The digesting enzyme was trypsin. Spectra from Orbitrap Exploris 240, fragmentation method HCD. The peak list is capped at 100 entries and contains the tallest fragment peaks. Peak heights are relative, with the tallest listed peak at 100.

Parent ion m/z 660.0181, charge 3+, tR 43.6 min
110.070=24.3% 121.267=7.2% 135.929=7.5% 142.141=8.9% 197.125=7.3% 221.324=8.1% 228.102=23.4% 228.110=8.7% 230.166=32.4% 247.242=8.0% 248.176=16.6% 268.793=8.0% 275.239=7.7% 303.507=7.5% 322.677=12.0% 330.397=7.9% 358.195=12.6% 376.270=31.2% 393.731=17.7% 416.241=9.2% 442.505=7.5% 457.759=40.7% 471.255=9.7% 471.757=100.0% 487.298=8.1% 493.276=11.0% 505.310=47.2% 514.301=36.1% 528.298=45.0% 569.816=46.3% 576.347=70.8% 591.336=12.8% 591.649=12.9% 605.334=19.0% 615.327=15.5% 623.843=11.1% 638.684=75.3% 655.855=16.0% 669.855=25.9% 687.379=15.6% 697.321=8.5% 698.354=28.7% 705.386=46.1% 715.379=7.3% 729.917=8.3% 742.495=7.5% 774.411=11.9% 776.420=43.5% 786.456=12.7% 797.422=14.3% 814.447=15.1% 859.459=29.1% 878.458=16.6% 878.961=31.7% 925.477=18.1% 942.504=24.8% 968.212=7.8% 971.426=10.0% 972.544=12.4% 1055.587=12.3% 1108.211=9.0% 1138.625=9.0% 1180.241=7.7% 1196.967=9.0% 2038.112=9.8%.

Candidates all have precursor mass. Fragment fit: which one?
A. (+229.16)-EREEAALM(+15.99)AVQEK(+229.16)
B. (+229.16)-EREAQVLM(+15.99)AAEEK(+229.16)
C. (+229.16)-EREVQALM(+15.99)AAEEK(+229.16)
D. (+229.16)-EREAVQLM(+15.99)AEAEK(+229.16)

D, sequence (+229.16)-EREAVQLM(+15.99)AEAEK(+229.16).

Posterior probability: 98%
Annotated peaks:
230.166 intact tag
322.677 b3^2
358.195 b4^2
376.270 y1
471.757 b6^2
487.298 y2-18
505.310 y2
528.298 b7^2
576.347 y3
638.684 precursor-64^3
687.379 y4-18
698.354 b4-17
705.386 y4
715.379 b4
776.420 y5
786.456 a5
797.422 b5-17
814.447 b5
859.459 y6-64
925.477 b6-17
942.504 b6
972.544 y7-64
1055.587 b7
1138.625 b8-64